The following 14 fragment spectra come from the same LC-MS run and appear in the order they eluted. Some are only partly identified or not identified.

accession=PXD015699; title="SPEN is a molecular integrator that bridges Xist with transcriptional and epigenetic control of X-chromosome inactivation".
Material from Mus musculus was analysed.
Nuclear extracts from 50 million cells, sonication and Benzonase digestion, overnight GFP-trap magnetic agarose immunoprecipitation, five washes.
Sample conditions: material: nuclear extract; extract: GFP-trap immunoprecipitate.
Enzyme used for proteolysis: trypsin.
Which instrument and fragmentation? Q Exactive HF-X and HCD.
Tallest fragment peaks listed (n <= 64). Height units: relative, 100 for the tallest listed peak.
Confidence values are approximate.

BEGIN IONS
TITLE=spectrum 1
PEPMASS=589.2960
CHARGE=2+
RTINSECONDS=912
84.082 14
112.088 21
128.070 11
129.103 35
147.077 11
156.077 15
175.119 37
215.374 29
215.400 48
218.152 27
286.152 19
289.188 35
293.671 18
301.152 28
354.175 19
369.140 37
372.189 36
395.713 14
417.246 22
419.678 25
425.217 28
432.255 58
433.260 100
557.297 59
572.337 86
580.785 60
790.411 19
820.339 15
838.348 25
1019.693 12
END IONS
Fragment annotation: none made
Putative peptide: unknown

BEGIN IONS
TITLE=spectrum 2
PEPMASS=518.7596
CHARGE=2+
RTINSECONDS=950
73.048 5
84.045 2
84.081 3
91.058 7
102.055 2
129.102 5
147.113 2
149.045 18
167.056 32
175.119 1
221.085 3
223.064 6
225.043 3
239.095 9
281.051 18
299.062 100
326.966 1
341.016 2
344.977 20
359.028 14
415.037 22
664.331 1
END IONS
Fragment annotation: none made
Putative peptide: unknown

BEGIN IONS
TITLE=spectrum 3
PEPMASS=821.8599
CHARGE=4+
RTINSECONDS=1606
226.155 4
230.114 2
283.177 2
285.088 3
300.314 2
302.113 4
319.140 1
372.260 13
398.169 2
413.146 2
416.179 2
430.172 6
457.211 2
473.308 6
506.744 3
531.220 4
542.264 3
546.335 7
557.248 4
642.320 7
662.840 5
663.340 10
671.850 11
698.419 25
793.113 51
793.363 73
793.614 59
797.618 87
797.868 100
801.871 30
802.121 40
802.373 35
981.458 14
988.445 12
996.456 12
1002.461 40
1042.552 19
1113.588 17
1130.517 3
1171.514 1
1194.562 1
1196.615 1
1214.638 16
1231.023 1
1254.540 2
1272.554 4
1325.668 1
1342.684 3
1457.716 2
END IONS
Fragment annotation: none made
Putative peptide: unknown
Several fragments fit a peptide of similar m/z: WDQTADQTPGATPKK (2+), giving 302.113: b2+, 372.260: y3+, 430.172: b3+, 473.308: y4+, 531.220: b4+, 698.419: y7+, 1042.552: y10+, 1113.588: y11+, 1214.638: y12+, 1272.554: b12+, 1457.716: y14+

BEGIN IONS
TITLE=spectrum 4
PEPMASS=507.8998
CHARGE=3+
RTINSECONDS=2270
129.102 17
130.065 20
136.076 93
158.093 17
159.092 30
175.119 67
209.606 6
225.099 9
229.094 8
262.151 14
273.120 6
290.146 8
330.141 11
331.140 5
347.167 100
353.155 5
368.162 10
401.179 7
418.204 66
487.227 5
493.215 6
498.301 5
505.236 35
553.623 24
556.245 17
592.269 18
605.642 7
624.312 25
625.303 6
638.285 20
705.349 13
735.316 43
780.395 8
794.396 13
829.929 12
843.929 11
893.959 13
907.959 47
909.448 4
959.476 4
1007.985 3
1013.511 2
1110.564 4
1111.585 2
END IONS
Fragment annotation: none made
Putative peptide: unknown

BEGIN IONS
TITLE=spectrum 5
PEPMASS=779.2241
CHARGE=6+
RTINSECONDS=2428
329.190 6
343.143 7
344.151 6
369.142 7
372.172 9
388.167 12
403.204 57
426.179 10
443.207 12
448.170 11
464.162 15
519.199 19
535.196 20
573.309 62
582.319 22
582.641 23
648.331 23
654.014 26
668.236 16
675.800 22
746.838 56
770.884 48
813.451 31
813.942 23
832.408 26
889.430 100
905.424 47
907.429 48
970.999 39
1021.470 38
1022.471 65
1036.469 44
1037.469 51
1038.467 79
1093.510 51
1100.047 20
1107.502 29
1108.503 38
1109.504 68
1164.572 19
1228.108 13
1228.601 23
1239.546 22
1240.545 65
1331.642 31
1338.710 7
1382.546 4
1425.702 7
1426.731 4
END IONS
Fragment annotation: none made
Putative peptide: none found
Several fragments fit a peptide of similar m/z: MGQMAM[+15.9949]GGAMGINNR (2+), giving 403.204: y3+, 448.170: b4+, 573.309: y5+, 832.408: y8+, 889.430: y9+, 1036.469: y10+, 1107.502: y11+

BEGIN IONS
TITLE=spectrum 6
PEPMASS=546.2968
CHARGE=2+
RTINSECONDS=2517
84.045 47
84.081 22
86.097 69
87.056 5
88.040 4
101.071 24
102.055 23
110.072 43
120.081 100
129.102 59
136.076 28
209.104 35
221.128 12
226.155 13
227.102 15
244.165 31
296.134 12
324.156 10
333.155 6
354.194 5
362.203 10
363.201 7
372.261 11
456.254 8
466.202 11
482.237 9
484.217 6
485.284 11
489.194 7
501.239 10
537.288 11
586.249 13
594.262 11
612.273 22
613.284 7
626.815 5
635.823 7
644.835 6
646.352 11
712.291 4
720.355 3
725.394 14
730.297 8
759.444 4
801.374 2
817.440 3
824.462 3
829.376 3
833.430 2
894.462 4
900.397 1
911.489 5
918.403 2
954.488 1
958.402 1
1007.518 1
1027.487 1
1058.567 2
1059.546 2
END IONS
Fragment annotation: none made
Putative peptide: unassigned
Several fragments fit a peptide of similar m/z: AHSSTQPPEFDSGVETFSVHTDKPK (5+), giving 209.104: b2+, 244.165: y2+, 296.134: b3+, 372.261: y3+, 484.217: b5+, 612.273: b6+, 725.394: y6+, 824.462: y7+, 911.489: y8+, 1058.567: y9+

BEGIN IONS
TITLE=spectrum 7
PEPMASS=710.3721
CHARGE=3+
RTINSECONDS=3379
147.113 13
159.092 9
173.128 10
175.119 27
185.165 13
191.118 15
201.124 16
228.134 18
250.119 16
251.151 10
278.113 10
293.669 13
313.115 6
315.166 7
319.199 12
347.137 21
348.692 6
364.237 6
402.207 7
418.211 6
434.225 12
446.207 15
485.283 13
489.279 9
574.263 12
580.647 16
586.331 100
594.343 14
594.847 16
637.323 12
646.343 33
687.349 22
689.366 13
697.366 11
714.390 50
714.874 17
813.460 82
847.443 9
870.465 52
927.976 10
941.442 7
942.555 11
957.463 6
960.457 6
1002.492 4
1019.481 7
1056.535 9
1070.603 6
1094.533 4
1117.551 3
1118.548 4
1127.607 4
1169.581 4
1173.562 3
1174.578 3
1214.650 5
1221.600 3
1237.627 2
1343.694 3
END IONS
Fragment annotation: none made
Putative peptide: no confident match

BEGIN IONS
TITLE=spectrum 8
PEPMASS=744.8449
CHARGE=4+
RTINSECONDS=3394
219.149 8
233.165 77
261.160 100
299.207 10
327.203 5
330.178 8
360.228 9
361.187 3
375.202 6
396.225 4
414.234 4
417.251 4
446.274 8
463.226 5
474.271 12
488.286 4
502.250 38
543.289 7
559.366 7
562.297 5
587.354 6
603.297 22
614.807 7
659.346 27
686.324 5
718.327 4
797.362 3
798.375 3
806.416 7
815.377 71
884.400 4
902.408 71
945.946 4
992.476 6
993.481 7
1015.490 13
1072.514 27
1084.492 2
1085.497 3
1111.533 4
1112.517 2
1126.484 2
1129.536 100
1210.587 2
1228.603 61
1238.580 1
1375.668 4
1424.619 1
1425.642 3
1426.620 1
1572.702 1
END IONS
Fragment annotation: none made
Putative peptide: not identified
Several fragments fit a peptide of similar m/z: IFVGGLSPDTPEEK (2+), giving 261.160: b2+, 360.228: b3+, 417.251: b4+, 474.271: b5+, 502.250: y4+, 587.354: b6+, 603.297: y5+, 718.327: y6+, 815.377: y7+, 902.408: y8+, 1015.490: y9+, 1072.514: y10+, 1129.536: y11+, 1228.603: y12+, 1375.668: y13+

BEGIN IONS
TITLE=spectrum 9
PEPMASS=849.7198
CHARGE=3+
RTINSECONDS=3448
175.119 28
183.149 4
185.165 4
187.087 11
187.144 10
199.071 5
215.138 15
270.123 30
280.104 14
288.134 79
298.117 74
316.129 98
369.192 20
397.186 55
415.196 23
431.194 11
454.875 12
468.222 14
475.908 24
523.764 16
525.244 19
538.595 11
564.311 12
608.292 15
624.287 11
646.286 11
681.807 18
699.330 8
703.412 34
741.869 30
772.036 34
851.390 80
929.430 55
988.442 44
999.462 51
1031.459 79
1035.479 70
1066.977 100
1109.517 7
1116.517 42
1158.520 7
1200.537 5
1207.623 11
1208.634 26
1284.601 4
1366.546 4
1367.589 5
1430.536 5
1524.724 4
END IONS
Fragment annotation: none made
Putative peptide: no peptide assigned

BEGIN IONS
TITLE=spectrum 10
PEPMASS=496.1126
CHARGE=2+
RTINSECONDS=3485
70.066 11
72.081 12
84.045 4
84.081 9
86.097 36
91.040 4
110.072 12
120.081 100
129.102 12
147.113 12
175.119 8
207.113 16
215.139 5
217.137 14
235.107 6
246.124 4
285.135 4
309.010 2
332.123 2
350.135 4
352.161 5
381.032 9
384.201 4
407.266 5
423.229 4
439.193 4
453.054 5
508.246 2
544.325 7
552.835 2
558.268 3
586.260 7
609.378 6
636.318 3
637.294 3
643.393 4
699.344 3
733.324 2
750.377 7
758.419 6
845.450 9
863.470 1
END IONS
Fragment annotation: none made
Putative peptide: unknown

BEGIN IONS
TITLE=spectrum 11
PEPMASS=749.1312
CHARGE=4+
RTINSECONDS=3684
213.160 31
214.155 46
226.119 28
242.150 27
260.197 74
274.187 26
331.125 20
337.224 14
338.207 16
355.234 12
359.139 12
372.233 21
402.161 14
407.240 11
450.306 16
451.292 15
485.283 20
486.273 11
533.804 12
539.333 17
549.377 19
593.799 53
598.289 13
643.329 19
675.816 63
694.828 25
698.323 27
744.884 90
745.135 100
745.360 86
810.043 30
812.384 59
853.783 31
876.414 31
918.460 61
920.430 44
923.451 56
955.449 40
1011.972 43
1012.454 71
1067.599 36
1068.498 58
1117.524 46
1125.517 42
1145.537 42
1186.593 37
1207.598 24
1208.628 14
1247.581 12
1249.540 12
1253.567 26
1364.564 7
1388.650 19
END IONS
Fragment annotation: none made
Putative peptide: not identified

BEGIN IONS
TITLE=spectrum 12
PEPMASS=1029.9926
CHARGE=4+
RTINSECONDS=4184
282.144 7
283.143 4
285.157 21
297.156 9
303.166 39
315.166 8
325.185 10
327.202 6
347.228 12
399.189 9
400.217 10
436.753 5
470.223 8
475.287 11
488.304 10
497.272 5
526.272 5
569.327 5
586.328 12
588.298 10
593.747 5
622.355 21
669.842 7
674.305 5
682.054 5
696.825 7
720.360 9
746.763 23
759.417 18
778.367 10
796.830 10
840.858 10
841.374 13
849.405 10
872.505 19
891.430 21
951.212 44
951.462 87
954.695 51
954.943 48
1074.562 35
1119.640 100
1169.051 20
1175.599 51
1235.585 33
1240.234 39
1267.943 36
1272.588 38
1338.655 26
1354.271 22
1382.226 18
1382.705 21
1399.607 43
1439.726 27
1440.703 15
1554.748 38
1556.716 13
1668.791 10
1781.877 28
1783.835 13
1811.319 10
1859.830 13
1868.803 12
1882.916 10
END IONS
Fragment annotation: 347.228: y3+ +ISK, 475.287: y4+ +Q, 622.355: y5+ +F, 759.417: y6+ +H, 872.505: y7+ +L, 436.753: y7++, 1074.562: y9+ +SD, 1175.599: y10+ +T, 588.298: y10++, 1338.655: y11+ +Y, 669.842: y11++, 1439.726: y12+ +T, 720.360: y12++, 1554.748: y13+ +D, 1781.877: y15+ +NL, 891.430: y15++, 303.166: b3+ +SKS, 400.217: b4+ +P, 497.272: b5+ +P, 696.825: b13++, 285.157: b3-H2O+, 1556.716: b28-H2O++, 282.144: SPP internal, 315.166: AKD internal, 327.202: LVN internal
Putative peptide: SKSPPPPEEEAKDEEEDQTLVNLDTYTSDLHFQISK - 90%
Molecular formula: C178H274N44O68; Share of listed intensity explained: 35%; Protein: Heterogeneous nuclear ribonucleoprotein U-like protein 2 (Hnrnpul2, Q00PI9); Order taken from the database: S1-S3, P6-D13, E14-V21, N22-L23, S28-D29, I34-K36

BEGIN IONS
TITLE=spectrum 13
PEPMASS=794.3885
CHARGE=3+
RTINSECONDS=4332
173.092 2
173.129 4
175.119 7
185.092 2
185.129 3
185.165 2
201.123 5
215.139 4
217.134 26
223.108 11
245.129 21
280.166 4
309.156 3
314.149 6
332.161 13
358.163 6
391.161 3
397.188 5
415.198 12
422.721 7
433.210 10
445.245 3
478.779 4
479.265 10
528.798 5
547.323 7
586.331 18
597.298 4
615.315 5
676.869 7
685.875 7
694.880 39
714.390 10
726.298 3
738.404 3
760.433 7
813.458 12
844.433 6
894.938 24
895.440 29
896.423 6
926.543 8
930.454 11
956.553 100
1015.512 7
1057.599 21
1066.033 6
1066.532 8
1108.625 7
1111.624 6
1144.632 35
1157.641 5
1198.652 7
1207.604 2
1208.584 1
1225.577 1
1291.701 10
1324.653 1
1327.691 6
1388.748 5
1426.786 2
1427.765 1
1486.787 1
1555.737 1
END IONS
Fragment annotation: 175.119: y1+ +R, 280.166: y4++ +RVE, 1207.604: y9+, 894.938: y14++, 930.454: y15++ +A, 1015.512: y17++ +GL, 1066.033: y18++ +T, 391.161: b4-H2O+, 223.108: a2+, 895.440: y14++ 13C, 1066.532: y18++ 13C
Putative peptide: SYTGLAPGYTYQFPEFRVER - 90%
Molecular formula: C111H157N27O32; Share of listed intensity explained: 18%; Protein: RNA-binding protein Musashi homolog 1 (Msi1, Q61474); Order taken from the database: S1-Y2, G4-L5, P7-Y11, Q12-F16, R17-E19

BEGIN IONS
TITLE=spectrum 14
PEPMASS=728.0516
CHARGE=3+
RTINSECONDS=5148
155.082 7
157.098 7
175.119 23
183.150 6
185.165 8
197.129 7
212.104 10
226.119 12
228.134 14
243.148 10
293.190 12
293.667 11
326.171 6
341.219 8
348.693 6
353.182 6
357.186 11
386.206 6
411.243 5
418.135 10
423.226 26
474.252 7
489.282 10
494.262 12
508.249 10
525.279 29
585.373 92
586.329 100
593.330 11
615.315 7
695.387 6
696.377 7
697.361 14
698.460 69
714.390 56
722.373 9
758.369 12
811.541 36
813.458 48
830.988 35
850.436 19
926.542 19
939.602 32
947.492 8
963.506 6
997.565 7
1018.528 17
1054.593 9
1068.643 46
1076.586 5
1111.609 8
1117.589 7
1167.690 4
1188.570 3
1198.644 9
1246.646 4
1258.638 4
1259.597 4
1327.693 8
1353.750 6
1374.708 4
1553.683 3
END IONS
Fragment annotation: none made
Putative peptide: no reliable match